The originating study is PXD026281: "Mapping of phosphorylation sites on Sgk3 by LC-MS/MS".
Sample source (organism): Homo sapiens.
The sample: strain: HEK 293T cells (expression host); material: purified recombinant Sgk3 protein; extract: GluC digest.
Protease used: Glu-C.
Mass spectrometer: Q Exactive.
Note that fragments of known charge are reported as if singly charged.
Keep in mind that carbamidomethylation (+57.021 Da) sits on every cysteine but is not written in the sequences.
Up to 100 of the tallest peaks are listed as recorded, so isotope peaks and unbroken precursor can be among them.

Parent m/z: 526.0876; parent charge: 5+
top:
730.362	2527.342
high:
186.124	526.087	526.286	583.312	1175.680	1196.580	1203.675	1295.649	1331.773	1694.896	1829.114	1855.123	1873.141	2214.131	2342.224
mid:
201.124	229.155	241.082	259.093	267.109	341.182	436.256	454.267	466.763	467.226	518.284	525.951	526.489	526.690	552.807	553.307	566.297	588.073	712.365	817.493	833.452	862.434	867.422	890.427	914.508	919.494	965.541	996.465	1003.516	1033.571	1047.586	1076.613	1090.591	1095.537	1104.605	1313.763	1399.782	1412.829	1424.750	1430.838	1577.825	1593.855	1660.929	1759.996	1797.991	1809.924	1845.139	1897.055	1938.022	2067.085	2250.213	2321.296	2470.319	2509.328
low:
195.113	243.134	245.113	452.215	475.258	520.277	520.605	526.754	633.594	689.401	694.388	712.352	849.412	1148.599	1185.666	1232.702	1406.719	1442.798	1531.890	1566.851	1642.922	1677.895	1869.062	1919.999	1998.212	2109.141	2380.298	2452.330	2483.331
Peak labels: 518.28 [y4+], 730.36 [y6+ +PD], 867.42 [y7+ +H], 996.47 [y8+ +E], 1095.54 [y9+ +V], 1196.58 [y10+ +T], 1295.65 [y11+ +V], 475.26 [y12+++ +K], 1593.86 [y14+ +GI], 1694.90 [y15+ +T], 1809.92 [y16+ +D], 1938.02 [y17+ +K], 2214.13 [y19+ +FE], 2342.22 [y20+ +K], 2470.32 [y21+ +K], 2527.34 [y22+ +G], 689.40 [b6+], 817.49 [b7+ +K], 466.76 [b8++ +D], 1033.57 [b9+ +T], 1090.59 [b10+ +G], 1203.68 [b11+ +I], 1331.77 [b12+ +K], 1430.84 [b13+ +V], 1531.89 [b14+ +T], 1760.00 [b16+ +VE], 1897.06 [b17+ +H], 2109.14 [b19+ +PD], 259.09 [y2-H2O+], 712.35 [y6-H2O+], 849.41 [y7-H2O+], 1406.72 [y12-NH3+], 1920.00 [y17-H2O+], 2452.33 [y21-H2O+], 2509.33 [y22-H2O+], 914.51 [b8-H2O+], 1185.67 [b11-H2O+], 1313.76 [b12-H2O+], 1412.83 [b13-H2O+], 1175.68 [a11+], 1869.06 [a17+], 526.09 [parent^5], 186.12 [int. GK], 201.12 [int. VT], 243.13 [int. LE], 267.11 [int. EH], 341.18 [int. PDK], 454.27 [int. PDKL], 467.23 [int. TVEH], 583.31 [int. PDKLE], 526.29 [parent^5 isotope], 526.49 [parent^5 2nd isotope], 526.69 [parent^5 3rd isotope]
Peptide: VGKKFEKDTGIKVTVEHPDKLEE (prob. 99%)
Theoretical neutral mass: 2625.4014 Da
Error: +0.1 ppm
Intensity explained: 69%
Bonds covered: 17 of 22
From protein: Maltose/maltodextrin-binding periplasmic protein (malE, P0AEX9)
Position in protein: 49-71
Precursor neutral mass: 2625.402 Da
Order not shown by the fragments: F5-E6, P18-D19, K20-E23